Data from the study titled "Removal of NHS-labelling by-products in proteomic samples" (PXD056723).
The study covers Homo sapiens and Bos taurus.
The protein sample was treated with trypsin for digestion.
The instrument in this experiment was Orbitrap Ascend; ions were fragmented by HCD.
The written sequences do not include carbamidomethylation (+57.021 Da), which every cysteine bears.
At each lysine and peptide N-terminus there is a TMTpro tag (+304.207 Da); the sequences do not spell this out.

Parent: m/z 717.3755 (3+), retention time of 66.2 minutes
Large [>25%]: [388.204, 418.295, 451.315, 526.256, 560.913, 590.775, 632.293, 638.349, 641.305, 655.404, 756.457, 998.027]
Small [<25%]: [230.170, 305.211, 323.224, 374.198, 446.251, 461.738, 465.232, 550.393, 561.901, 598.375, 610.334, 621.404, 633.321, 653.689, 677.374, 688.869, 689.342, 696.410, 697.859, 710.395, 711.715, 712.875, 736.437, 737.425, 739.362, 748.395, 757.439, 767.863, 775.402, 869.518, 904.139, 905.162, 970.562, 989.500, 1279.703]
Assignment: EGFHFEETLTGFK (99%)
Error: -13.7 ppm
Share of listed intensity explained: 58%
Cleavages seen: 10 of 12
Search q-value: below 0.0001
Assigned peaks: [(305.21, "whole tag"), (388.20, "b4(2+)"), (451.32, "y1"), (461.74, "b5(2+)"), (526.26, "b6(2+)"), (590.78, "b7(2+)"), (598.38, "y2"), (632.29, "b8-H2O(2+)"), (638.35, "b3"), (641.31, "b8(2+)"), (655.40, "y3"), (697.86, "b9(2+)"), (711.72, "parent-NH3(3+)"), (739.36, "b10-H2O(2+)"), (748.40, "y10-NH3(2+)"), (756.46, "y4"), (767.86, "b11-H2O(2+)"), (775.40, "b4")]